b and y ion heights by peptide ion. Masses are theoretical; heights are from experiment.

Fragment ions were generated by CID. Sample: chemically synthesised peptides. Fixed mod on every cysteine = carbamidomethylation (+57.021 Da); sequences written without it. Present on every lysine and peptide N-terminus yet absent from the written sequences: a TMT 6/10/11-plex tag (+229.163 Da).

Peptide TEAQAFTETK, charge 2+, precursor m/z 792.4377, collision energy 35
peak 331.218 / 20 <b1>
peak 376.276 / 30 <y1>
peak 460.260 / 79 <b2>
peak 477.323 / 100 <y2>
peak 531.298 / 37 <b3>
peak 606.366 / 27 <y3>
peak 627.332 / 6 <y9++>
peak 659.356 / 78 <b4>
peak 707.414 / 68 <y4>
peak 730.393 / 80 <b5>
peak 854.482 / 92 <y5>
peak 877.462 / 51 <b6>
peak 925.519 / 80 <y6>
peak 978.509 / 21 <b7>
peak 1053.578 / 39 <y7>
peak 1107.552 / 59 <b8>
peak 1124.615 / 67 <y8>
peak 1208.600 / 17 <b9>
peak 1253.657 / 35 <y9>

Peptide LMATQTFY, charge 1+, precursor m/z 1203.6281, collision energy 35
peak 343.254 / 5 <b1>
peak 474.295 / 25 <b2>
peak 545.332 / 31 <b3>
peak 558.256 / 1 <y4>
peak 646.380 / 27 <b4>
peak 659.304 / 1 <y5>
peak 730.341 / 6 <y6>
peak 774.438 / 69 <b5>
peak 861.381 / 3 <y7>
peak 875.486 / 99 <b6>
peak 1022.554 / 100 <b7>

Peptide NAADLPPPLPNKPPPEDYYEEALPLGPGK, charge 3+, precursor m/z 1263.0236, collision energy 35
peak 376.276 / 1 <y1>
peak 415.250 / 3 <b2>
peak 486.287 / 4 <b3>
peak 530.350 / 6 <y3>
peak 587.371 / 9 <y4>
peak 601.314 / 44 <b4>
peak 700.456 / 2 <y5>
peak 714.398 / 36 <b5>
peak 797.508 / 41 <y6>
peak 811.451 / 7 <b6>
peak 844.001 / 12 <b12++>
peak 892.527 / 2 <b13++>
peak 910.592 / 5 <y7>
peak 981.629 / 4 <y8>
peak 1051.038 / 17 <y17++>
peak 1054.101 / 1 <b16++>
peak 1110.672 / 3 <y9>
peak 1111.615 / 13 <b17++>
peak 1118.641 / 6 <b9>
peak 1193.146 / 2 <b18++>
peak 1229.667 / 4 <y18++>
peak 1239.715 / 2 <y10>
peak 1274.678 / 1 <b19++>
peak 1329.736 / 1 <b11>
peak 1335.215 / 21 <y20++>
peak 1339.199 / 2 <b20++>
peak 1402.778 / 1 <y11>
peak 1403.721 / 5 <b21++>
peak 1439.239 / 12 <b22++>
peak 1440.283 / 7 <y22++>
peak 1488.810 / 12 <y23++>
peak 1495.781 / 32 <b23++>
peak 1537.336 / 100 <y24++>
peak 1565.841 / 9 <y12>
peak 1593.878 / 33 <y25++>
peak 1600.850 / 5 <b25++>
peak 1629.360 / 3 <b26++>
peak 1651.392 / 2 <y26++>
peak 1680.868 / 2 <y13>
peak 1686.994 / 10 <b12>
peak 1722.429 / 1 <y28++>
peak 1906.964 / 2 <y15>

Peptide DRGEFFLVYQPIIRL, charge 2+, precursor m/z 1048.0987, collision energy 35
peak 345.197 / 3 <b1>
peak 401.287 / 2 <y3>
peak 501.298 / 4 <b2>
peak 514.371 / 1 <y4>
peak 547.795 / 4 <b7++>
peak 558.320 / 2 <b3>
peak 597.329 / 6 <b8++>
peak 611.424 / 5 <y5>
peak 631.387 / 2 <y10++>
peak 678.861 / 4 <b9++>
peak 687.362 / 13 <b4>
peak 704.921 / 4 <y11++>
peak 739.482 / 3 <y6>
peak 742.890 / 12 <b10++>
peak 769.443 / 6 <y12++>
peak 791.417 / 6 <b11++>
peak 797.953 / 2 <y13++>
peak 834.431 / 24 <b5>
peak 847.959 / 9 <b12++>
peak 876.004 / 100 <y14++>
peak 902.546 / 10 <y7>
peak 904.501 / 6 <b13++>
peak 982.551 / 69 <b14++>
peak 1001.614 / 8 <y8>
peak 1094.583 / 4 <b7>
peak 1114.698 / 4 <y9>
peak 1193.652 / 6 <b8>
peak 1261.767 / 4 <y10>
peak 1356.715 / 5 <b9>
peak 1408.835 / 13 <y11>
peak 1484.774 / 10 <b10>
peak 1537.878 / 1 <y12>
peak 1594.899 / 11 <y13>
peak 1694.910 / 1 <b12>
peak 1751.000 / 2 <y14>
peak 1807.994 / 2 <b13>

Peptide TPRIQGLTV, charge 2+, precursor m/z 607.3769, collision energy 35
peak 219.134 / 12 <y2>
peak 331.218 / 24 <b1>
peak 413.261 / 12 <b5++>
peak 441.772 / 12 <b6++>
peak 442.272 / 6 <y8++>
peak 498.314 / 29 <b7++>
peak 548.837 / 100 <b8++>
peak 584.372 / 24 <b3>
peak 825.514 / 6 <b5>
peak 883.536 / 65 <y8>
peak 995.620 / 12 <b7>

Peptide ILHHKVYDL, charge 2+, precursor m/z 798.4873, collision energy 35
peak 343.254 / 7 <b1>
peak 456.338 / 9 <b2>
peak 544.361 / 14 <b5++>
peak 570.822 / 1 <y7++>
peak 593.397 / 20 <b3>
peak 593.895 / 7 <b6++>
peak 627.364 / 2 <y8++>
peak 675.427 / 17 <b7++>
peak 730.456 / 5 <b4>
peak 732.940 / 100 <b8++>
peak 866.518 / 8 <y5>
peak 1003.577 / 12 <y6>
peak 1140.636 / 8 <y7>
peak 1253.720 / 6 <y8>